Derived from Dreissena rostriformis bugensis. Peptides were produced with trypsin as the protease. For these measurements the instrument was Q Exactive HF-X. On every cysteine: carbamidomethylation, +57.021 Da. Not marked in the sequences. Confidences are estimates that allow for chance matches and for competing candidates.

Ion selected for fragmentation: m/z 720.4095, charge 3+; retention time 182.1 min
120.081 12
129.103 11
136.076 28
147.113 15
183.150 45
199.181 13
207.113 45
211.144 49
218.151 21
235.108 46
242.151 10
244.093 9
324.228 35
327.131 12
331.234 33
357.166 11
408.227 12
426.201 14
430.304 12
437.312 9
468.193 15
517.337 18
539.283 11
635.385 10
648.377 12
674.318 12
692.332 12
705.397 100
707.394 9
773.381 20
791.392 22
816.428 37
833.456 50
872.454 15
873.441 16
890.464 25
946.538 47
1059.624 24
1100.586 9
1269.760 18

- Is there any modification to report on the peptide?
  No, nothing to report.

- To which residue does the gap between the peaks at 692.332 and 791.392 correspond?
  gap=99.060; residue=valine (V); residue mass=99.068

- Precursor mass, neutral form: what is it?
  It comes to 2158.207 Da, via (m/z − 1.00728) × 3.

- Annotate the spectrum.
  147.113: y1; 218.151: y2; 331.234: y3; 430.304: y4; 517.337: y5; 648.377: y6; 705.397: y7; 833.456: y8; 946.538: y9; 1059.624: y10; 1269.760: y12; 635.385: y12++; 235.108: b2; 692.332: b6; 791.392: b7; 890.464: b8; 1100.586: b10; 129.103: y1-H2O; 816.428: y8-NH3; 408.227: y8-H2O++; 674.318: b6-H2O; 773.381: b7-H2O; 872.454: b8-H2O; 873.441: b8-NH3; 207.113: a2; 183.150: internal-PI-CO; 211.144: internal-PI; 242.151: internal-LQ; 244.093: internal-DQ; 324.228: internal-PIL; 437.312: internal-PILL; 136.076: immonium Y

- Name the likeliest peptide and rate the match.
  {"AYLDQTVVPILLQGMSVLAK": "99%"}

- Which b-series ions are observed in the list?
  b2, b6, b7, b8 and b10.

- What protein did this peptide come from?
  Dpy-30-like protein (DPMN_101677, A0A9D4LLK8, Dreissena polymorpha), residues 56 to 75.

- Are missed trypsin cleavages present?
  It has none.

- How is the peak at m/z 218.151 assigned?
  The peak at m/z 218.151 belongs to y2, i.e. the last 2 residues (AK), charge 1+.